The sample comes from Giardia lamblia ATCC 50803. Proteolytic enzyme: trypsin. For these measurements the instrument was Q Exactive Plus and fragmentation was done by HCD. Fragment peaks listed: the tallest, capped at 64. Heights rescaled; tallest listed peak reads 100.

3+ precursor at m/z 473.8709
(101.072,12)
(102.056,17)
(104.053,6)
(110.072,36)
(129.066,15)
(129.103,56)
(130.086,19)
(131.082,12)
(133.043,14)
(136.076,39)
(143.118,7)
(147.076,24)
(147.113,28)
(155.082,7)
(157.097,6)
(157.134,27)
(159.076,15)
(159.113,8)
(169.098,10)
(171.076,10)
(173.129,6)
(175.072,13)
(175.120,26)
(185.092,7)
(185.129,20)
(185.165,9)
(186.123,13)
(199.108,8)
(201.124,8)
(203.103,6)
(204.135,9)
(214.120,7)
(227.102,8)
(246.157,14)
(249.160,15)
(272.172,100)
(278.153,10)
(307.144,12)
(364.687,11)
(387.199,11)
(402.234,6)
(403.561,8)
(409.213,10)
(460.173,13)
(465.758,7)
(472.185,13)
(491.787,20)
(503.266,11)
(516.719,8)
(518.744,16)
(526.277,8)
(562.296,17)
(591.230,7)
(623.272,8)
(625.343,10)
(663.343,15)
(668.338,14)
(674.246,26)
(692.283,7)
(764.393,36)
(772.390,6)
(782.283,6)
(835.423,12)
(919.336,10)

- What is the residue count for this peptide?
  Residue count: 12.

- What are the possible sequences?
  SSNVIHEC[+57.0215]C[+57.0215]EGK (confidence 0.99)

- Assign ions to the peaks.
  102.056 immonium E; 110.072 immonium H; 129.103 y1-H2O; 130.086 y1-NH3; 133.043 immonium C(cam); 147.076 a2; 147.113 y1; 175.072 b2; 186.123 y2-H2O; 204.135 y2; 460.173 y7²⁺; 516.719 y8²⁺; 623.272 y10²⁺; 782.283 y6; 919.336 y7

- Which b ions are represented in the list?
  b2.

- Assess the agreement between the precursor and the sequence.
  Theory gives m/z 473.8712; the error is then -0.7 ppm.

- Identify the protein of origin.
  Kinesin like protein (GL50803_00112729, A8BC01, Giardia intestinalis), residues 686 to 697.

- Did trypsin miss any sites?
  It has none.